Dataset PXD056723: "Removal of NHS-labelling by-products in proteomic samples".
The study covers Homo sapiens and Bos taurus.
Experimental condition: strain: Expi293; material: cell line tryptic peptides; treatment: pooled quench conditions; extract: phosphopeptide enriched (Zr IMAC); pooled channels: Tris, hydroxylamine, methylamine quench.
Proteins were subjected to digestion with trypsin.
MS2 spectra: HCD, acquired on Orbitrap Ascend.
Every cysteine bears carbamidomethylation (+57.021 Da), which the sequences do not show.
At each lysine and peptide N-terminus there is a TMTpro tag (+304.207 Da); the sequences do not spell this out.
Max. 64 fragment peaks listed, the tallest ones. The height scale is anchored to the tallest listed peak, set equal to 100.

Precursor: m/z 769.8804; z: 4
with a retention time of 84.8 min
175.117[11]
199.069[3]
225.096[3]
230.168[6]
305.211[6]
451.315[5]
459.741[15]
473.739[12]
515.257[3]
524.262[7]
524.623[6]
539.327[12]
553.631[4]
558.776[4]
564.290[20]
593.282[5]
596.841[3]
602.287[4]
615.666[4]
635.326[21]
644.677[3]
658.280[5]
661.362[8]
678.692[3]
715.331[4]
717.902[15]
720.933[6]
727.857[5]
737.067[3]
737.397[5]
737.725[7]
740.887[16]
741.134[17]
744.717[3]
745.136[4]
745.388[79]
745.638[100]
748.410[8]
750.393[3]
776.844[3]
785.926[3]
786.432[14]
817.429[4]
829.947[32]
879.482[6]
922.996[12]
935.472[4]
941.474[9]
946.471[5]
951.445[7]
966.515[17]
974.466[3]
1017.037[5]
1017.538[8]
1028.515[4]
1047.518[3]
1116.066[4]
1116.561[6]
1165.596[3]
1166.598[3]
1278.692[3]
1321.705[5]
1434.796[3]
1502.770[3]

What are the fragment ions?
175.117	y1
225.096	internal-SH
305.211	intact tag
524.623	y10+++
539.327	y6++
553.631	y11+++
564.290	b3
596.841	y7++
615.666	y13+++
635.326	b4
644.677	y14+++
661.362	y8++
717.902	y9++
745.388	p-H3PO4++++
745.638	p-H3PO4++++ M+1
748.410	b5
786.432	y10++
817.429	b6-H3PO4
829.947	y11++
879.482	y12++
922.996	y13++
946.471	b7-H3PO4
951.445	b16-H3PO4++
966.515	y14++
1017.037	y15++
1017.538	y15++ M+1
1047.518	b8-H3PO4
1116.066	y17-H3PO4++
1116.561	y17-H3PO4++ M+1
1321.705	y8
1434.796	y9

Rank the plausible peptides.
1. GSDALS(ph)ETSSVSHIEDLEKVER (prob. 0.99)